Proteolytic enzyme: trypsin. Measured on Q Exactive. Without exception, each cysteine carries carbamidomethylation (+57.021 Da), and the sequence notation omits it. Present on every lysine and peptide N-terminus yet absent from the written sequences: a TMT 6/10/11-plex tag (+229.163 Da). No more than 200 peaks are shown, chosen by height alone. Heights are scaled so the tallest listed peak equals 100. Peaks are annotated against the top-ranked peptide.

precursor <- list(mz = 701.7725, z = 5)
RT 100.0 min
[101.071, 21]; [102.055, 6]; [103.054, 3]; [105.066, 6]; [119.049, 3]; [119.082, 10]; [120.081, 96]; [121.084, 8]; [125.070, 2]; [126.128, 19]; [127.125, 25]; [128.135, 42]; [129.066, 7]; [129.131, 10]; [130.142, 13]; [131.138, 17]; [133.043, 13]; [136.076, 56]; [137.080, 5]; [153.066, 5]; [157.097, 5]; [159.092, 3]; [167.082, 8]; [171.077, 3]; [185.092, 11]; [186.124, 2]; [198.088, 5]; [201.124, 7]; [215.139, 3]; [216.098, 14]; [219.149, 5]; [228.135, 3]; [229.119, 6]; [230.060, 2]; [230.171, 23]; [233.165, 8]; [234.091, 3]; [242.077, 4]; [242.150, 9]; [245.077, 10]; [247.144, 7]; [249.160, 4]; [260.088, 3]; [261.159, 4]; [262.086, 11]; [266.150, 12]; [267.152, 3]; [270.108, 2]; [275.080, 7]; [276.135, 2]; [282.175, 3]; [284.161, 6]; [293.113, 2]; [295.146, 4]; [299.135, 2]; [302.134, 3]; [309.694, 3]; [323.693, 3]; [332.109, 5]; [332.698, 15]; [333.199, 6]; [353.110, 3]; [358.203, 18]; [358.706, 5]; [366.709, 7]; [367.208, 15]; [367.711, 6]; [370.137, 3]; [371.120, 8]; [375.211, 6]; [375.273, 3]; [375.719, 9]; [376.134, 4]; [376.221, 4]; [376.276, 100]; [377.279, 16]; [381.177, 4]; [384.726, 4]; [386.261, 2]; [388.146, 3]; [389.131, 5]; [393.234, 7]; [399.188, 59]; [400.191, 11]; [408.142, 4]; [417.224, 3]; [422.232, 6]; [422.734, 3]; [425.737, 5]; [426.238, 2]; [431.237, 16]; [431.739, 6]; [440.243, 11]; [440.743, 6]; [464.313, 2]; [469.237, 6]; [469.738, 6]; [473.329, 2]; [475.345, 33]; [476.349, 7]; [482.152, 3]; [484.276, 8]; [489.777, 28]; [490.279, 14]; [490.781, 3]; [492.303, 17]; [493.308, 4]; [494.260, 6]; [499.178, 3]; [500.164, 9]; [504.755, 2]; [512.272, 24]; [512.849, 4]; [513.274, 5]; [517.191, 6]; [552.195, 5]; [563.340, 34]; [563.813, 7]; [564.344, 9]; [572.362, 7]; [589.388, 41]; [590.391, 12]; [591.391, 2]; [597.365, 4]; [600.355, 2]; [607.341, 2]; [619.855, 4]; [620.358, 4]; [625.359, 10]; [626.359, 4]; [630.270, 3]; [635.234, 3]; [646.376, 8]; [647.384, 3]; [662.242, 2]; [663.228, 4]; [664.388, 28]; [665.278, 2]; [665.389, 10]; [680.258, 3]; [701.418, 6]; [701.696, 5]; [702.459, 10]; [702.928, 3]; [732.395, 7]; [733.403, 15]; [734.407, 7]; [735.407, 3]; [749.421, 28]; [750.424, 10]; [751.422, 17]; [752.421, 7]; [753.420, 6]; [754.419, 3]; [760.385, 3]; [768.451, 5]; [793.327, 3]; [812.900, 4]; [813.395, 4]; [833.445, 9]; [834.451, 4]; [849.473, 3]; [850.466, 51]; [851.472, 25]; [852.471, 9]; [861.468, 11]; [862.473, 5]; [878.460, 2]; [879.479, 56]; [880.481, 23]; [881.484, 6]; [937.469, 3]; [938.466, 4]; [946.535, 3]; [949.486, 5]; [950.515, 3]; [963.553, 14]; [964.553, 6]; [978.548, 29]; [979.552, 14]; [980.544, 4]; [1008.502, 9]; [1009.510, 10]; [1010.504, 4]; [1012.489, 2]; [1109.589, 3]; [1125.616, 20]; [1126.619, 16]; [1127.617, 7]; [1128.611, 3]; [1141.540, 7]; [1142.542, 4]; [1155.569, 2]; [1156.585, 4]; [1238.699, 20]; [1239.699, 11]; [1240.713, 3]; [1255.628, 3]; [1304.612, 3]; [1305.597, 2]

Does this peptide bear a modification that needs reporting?
No modification to report.

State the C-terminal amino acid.
Lysine, written K.

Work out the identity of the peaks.
376.276,y1
475.345,y2
589.388,y3
749.421,y4
375.211,y4++
850.466,y5
425.737,y5++
963.553,y6
563.813,y7++
393.234,b1
492.303,b2
563.340,b3
664.388,b4
751.422,b5
879.479,b6
978.548,b7
1125.616,b8
1238.699,b9
572.362,y3-NH3
732.395,y4-NH3
833.445,y5-NH3
417.224,y5-NH3++
1109.589,y7-NH3
812.900,y12-H2O++
813.395,y12-NH3++
646.376,b4-H2O
733.403,b5-H2O
861.468,b6-H2O
464.313,a2
157.097,internal-PS-CO
167.082,internal-PS-H2O
185.092,internal-PS
198.088,internal-SQ-H2O
201.124,internal-DI-CO
215.139,internal-IT
216.098,internal-SQ
219.149,internal-VF-CO
228.135,internal-QV
229.119,internal-DI
233.165,internal-FL-CO
234.091,internal-TC-CO
242.077,internal-GSD-H2O
242.150,internal-IQ
245.077,internal-DE
247.144,internal-VF
260.088,internal-GSD
261.159,internal-FL
262.086,internal-TC
266.150,internal-PSV-H2O
275.080,internal-CN
284.161,internal-PSV
293.113,internal-EY
302.134,internal-SVD
332.109,internal-SDE
388.146,internal-QGSD
389.131,internal-GSDE
399.188,internal-PSVD
408.142,internal-DEY
512.272,internal-PSVDI
625.359,internal-PSVDII
101.071,immonium Q
102.055,immonium E
120.081,immonium F
133.043,immonium C(cam)
136.076,immonium Y
230.171,cleaved tag
126.128,tag reporter
127.125,tag reporter
128.135,tag reporter
129.131,tag reporter
130.142,tag reporter
131.138,tag reporter
121.084,immonium F 13C
137.080,immonium Y 13C
267.152,internal-PSV-H2O 13C
377.279,y1 13C
400.191,internal-PSVD 13C
426.238,y5++ 13C
476.349,y2 13C
493.308,b2 13C
513.274,internal-PSVDI 13C
564.344,b3 13C
590.391,y3 13C
591.391,y3 13C2
626.359,internal-PSVDII 13C
647.384,b4-H2O 13C
665.389,b4 13C
734.407,b5-H2O 13C
735.407,b5-H2O 13C2
750.424,y4 13C
752.421,b5 13C
753.420,b5 13C2
754.419,b5 13C3
834.451,y5-NH3 13C
851.472,y5 13C
852.471,y5 13C2
862.473,b6-H2O 13C
880.481,b6 13C
881.484,b6 13C2
964.553,y6 13C
979.552,b7 13C
1126.619,b8 13C
1127.617,b8 13C2
1128.611,b8 13C3
1239.699,b9 13C
1240.713,b9 13C2

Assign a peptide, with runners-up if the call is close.
YVATSQVFLPSVDIIQGSDEYITCNVK
Posterior probability: 99%

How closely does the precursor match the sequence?
The expected m/z is 701.7726, making the error -0.1 ppm.

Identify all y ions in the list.
y1, y2, y3, y4, y5, y6 and y7.

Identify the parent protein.
Ig-like domain-containing protein (A0A8C0Q5S7), residues 42 to 68; it is shared, with other genes numbering 3.

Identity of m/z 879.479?
Assignment for m/z 879.479: b6, i.e. the first 6 residues (YVATSQ), charge 1+.